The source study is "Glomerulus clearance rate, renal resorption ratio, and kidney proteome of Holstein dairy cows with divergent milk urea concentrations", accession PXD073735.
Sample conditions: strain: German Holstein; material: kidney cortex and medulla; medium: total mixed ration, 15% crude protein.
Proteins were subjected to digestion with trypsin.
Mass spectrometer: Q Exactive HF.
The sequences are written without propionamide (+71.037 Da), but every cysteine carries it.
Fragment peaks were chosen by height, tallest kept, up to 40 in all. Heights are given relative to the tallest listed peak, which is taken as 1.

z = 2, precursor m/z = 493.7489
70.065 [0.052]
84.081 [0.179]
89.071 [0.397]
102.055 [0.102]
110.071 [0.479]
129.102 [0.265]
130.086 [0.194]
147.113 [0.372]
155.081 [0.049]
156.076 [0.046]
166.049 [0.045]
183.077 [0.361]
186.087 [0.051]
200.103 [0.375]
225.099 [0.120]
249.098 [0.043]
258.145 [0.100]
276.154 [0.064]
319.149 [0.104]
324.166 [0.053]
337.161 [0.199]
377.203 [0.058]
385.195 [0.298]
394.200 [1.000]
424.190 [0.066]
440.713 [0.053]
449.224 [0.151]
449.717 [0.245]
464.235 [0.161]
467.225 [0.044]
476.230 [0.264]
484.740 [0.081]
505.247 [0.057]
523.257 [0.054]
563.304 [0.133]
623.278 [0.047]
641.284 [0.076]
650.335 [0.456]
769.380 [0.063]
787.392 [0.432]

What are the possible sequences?
AQHSVSTEK
Confidence: 99%

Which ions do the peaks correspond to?
imm(K-NH3) at 84.081, imm(E) at 102.055, imm(H) at 110.071, y1-H2O at 129.102, y1-NH3 at 130.086, y1 at 147.113, b2-NH3 at 183.077, b2 at 200.103, internal HS at 225.099, y2-H2O at 258.145, y2 at 276.154, b3-H2O at 319.149, internal HSV at 324.166, b3 at 337.161, y3 at 377.203, y7-H2O²⁺ at 385.195, y7²⁺ at 394.200, b4 at 424.190, y8-H2O²⁺ at 449.224, y8-NH3²⁺ at 449.717, y4 at 464.235, parent-H2O²⁺ at 484.740, b5-H2O at 505.247, b5 at 523.257, y5 at 563.304, y6 at 650.335, y7-H2O at 769.380, y7 at 787.392

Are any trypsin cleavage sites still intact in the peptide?
No missed sites.